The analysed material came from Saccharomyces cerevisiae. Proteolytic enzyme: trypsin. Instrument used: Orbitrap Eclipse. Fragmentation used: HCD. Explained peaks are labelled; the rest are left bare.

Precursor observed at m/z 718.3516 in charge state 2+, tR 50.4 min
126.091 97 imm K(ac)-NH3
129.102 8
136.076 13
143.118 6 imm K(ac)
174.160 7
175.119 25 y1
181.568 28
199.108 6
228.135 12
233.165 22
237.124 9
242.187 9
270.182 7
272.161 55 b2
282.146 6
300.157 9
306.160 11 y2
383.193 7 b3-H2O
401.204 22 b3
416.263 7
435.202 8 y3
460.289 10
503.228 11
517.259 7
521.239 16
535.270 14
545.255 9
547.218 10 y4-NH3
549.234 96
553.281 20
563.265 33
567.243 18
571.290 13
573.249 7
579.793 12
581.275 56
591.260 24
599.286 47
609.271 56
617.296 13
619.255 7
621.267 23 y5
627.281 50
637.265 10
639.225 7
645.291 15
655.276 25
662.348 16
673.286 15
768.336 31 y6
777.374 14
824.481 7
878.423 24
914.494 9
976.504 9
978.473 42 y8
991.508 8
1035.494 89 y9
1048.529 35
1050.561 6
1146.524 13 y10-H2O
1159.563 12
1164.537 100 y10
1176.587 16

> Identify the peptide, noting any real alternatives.
TK(+42.01)EGPIFGEEMR, confident, 99%

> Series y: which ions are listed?
y1, y2, y3, y5, y6, y8, y9 and y10.